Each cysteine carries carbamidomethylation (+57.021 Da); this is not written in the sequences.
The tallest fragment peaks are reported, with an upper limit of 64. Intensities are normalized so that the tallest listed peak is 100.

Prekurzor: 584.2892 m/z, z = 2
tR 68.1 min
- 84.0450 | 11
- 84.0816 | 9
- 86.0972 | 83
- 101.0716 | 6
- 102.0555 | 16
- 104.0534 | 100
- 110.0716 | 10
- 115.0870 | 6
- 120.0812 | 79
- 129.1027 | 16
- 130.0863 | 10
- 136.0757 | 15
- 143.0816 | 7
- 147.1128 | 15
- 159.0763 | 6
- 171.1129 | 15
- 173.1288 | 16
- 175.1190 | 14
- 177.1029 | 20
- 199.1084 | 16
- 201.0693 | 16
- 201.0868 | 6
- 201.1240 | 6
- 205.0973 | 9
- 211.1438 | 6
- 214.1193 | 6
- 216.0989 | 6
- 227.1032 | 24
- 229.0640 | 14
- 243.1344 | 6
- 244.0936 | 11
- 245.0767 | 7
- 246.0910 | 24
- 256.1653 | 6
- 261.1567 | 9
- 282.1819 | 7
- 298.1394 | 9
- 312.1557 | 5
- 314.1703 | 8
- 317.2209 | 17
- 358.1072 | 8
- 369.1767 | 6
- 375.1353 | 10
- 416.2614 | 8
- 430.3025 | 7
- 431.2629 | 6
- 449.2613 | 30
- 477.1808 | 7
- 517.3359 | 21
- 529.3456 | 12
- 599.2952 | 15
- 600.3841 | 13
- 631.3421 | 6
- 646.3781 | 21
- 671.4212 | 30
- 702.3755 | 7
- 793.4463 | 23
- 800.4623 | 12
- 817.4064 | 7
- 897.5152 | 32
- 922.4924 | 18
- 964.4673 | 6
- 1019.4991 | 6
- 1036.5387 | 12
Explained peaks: 84.0450 -> Imm-E-H2O; 84.0816 -> Imm-K-NH3; 86.0972 -> Imm-L/I; 102.0555 -> Imm-E; 104.0534 -> Imm-M; 120.0812 -> Imm-F; 129.1027 -> y1-H2O; 130.0863 -> y1-NH3; 147.1128 -> y1; 173.1288 -> int(SL-CO); 201.1240 -> int(SL); 216.0989 -> int(NE-CO); 229.0640 -> b2-NH3; 244.0936 -> int(NE); 246.0910 -> b2; 317.2209 -> y3; 358.1072 -> b3-NH3; 375.1353 -> b3; 430.3025 -> y4; 517.3359 -> y5; 646.3781 -> y6; 793.4463 -> y7; 922.4924 -> y8; 1019.4991 -> y9-NH3; 1036.5387 -> y9
Peptide: MNEFESLGLK
Est. probability: 0.99
PTMs: none | Elemental formula: C51H82N12O17S | Precursor mass error: -0.3 ppm | Explained intensity: 56% | Cleavages seen: 8 of 9 | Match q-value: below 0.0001 | Protein: Uncharacterized protein (Pden_1982, A1B3I0) | Species: Paracoccus denitrificans | Precursor neutral mass: 1166.564 Da | Order taken from the database: G8-L9
Likely co-fragmented peptide: LGVPEAALVAAR (2+, m/z 583.85): 171.1129 -> b2; 175.1190 -> y1; 416.2614 -> y4; 529.3456 -> y5; 600.3841 -> y6; 671.4212 -> y7; 800.4623 -> y8; 897.5152 -> y9

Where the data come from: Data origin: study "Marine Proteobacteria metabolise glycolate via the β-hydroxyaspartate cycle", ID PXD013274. Source species: Paracoccus denitrificans PD1222. The sample was digested using trypsin. The data come from Q Exactive.